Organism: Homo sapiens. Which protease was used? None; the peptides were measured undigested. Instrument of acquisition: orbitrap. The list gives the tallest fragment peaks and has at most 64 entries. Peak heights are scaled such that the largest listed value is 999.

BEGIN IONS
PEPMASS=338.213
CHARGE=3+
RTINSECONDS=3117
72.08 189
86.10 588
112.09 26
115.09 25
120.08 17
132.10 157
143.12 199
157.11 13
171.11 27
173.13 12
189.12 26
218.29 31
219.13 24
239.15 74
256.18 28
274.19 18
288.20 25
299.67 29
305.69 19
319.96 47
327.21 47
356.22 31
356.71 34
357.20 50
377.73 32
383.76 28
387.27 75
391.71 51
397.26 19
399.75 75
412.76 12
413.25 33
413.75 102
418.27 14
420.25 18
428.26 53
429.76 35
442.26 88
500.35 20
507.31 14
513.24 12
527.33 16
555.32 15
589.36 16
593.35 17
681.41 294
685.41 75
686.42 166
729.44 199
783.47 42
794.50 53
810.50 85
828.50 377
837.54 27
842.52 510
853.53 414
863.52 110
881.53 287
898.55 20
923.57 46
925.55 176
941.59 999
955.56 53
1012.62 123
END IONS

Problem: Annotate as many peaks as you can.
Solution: 941.59 -> y8+, 86.10 -> Imm-L/I, 842.52 -> y7+, 853.53 -> a8+, 681.41 -> b6+, 881.53 -> b8+, 143.12 -> a2+, 72.08 -> Imm-V, 686.42 -> y6+, 132.10 -> y1+, 1012.62 -> precursor+, 863.52 -> b8-H2O+, 794.50 -> b7+, 327.21 -> b3+, 413.25 -> y7-NH3++, 256.18 -> internal VR, 171.11 -> b2+, 112.09 -> Imm-R-NH3, 219.13 -> y2+, 555.32 -> internal PTRLS, 412.76 -> y7-H2O++

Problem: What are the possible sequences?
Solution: AVRPTRLSL
P(correct): 0.99
Could also be: none close

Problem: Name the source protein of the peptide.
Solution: Insulin receptor substrate 2 (IRS2, Q9Y4H2), residues 887 to 895.

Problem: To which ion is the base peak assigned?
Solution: m/z 941.59 represents y8+, namely the last 8 residues (VRPTRLSL), charge 1+.

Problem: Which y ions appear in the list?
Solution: y1, y2, y6, y7 and y8.